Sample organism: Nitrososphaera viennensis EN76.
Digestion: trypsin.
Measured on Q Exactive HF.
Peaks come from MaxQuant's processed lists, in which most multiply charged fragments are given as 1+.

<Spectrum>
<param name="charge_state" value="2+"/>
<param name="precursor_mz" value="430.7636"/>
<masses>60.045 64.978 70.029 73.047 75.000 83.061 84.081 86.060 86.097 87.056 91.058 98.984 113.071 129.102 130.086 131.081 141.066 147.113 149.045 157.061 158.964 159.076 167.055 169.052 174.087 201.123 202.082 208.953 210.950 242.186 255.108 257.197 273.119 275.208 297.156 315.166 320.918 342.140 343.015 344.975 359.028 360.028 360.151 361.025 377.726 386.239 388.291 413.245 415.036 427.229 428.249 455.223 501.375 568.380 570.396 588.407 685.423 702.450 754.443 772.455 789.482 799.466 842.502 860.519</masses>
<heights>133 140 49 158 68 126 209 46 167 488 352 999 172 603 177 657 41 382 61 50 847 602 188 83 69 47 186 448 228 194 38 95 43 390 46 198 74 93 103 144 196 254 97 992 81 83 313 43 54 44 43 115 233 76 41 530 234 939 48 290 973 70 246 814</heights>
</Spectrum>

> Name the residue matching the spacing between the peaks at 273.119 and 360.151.
gap=87.032; residue=serine (S); residue mass=87.032

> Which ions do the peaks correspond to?
147.113 y1, 275.208 y2, 388.291 y3, 501.375 y4, 588.407 y5, 702.450 y6, 789.482 y7, 159.076 b2, 273.119 b3, 360.151 b4, 129.102 y1-H2O, 130.086 y1-NH3, 257.197 y2-H2O, 570.396 y5-H2O, 685.423 y6-NH3, 772.455 y7-NH3, 386.239 y7-H2O++, 141.066 b2-H2O, 255.108 b3-H2O, 342.140 b4-H2O, 455.223 b5-H2O, 131.081 a2, 860.519 precursor, 174.087 int. SN-CO, 201.123 int. SI, 202.082 int. SN, 242.186 int. IK, 297.156 int. NSI-H2O, 315.166 int. NSI, 428.249 int. NSII, 60.045 imm(S), 84.081 imm(K-NH3), 86.097 imm(L/I), 87.056 imm(N)

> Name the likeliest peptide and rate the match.
ASNSIIKK, 99%

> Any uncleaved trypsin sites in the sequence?
1: after K7.

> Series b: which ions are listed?
b2, b3 and b4.

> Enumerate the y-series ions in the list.
y1, y2, y3, y4, y5, y6 and y7.

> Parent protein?
ABC uptake transporter, permease protein (NVIE_024170, A0A060HU95), residues 9 to 16.